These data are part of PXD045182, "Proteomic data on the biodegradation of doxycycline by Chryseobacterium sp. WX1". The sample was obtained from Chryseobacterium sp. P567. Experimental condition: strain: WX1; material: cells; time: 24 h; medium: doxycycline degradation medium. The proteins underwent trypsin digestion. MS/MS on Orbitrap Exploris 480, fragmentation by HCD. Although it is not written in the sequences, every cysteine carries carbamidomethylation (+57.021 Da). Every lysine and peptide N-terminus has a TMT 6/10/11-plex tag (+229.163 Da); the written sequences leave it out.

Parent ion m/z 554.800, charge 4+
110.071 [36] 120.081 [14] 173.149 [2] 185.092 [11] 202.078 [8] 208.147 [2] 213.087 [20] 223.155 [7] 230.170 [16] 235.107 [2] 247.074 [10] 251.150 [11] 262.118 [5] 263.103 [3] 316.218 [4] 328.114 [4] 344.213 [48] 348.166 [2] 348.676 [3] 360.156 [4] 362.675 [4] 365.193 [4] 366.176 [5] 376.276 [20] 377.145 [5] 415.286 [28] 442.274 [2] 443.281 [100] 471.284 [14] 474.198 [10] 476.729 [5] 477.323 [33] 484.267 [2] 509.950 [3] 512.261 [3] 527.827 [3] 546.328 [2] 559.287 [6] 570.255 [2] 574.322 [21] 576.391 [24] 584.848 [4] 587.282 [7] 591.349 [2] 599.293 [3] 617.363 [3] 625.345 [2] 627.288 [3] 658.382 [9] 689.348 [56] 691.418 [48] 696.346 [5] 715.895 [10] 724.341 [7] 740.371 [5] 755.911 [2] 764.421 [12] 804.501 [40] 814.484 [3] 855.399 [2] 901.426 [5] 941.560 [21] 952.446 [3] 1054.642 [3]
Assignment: NVMDPDFNLHLDVTK, 99%
Intensity explained: 91%; Bond coverage: 14 of 14; Specificity: one end was not made by the enzyme; Stretches of unproven order: none
Peak annotations:
- 376.276: y1
- 477.323: y2
- 576.391: y3
- 691.418: y4
- 804.501: y5
- 941.560: y6
- 471.284: y6²⁺
- 1054.642: y7
- 527.827: y7²⁺
- 584.848: y8²⁺
- 658.382: y9²⁺
- 715.895: y10²⁺
- 764.421: y11²⁺
- 509.950: y11³⁺
- 344.213: b1
- 443.281: b2
- 574.322: b3
- 689.348: b4
- 901.426: b6
- 755.911: y11-NH3²⁺
- 316.218: a1
- 415.286: a2
- 546.328: a3
- 185.092: int(DP-CO)
- 213.087: int(DP)
- 223.155: int(LH-CO)
- 235.107: int(DF-CO)
- 247.074: int(MD)
- 251.150: int(LH)
- 262.118: int(FN)
- 263.103: int(DF)
- 328.114: int(DPD)
- 360.156: int(PDF)
- 365.193: int(NLH)
- 366.176: int(HLD)
- 377.145: int(DFN)
- 474.198: int(PDFN)
- 512.261: int(FNLH)
- 587.282: int(PDFNL)
- 724.341: int(PDFNLH)
- 110.071: immonium H
- 120.081: immonium F
- 230.170: whole tag